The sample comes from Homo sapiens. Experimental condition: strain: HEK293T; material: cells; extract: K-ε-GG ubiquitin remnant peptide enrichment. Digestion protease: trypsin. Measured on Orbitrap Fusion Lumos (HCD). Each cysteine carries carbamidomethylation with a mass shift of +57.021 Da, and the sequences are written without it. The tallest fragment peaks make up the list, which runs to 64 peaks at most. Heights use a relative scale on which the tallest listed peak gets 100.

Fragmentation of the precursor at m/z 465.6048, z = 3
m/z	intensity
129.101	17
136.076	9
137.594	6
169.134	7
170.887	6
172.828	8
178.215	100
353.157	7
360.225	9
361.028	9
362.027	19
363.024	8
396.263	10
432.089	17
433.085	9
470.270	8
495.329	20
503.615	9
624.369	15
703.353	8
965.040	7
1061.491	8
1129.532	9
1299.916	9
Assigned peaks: 360.225 (y2), 396.263 (b4), 495.329 (b5), 624.369 (b6), 470.270 (y3-H2O)
Putative peptide: KAVPVESPVQK[+114.0429]V [90%]
Mods: a diglycine remnant of ubiquitin on K11
Molecular formula: C62H107N17O19
Calculated mass: 1393.7929 Da
Mass error: -0.2 ppm
Bonds covered: 4 of 11
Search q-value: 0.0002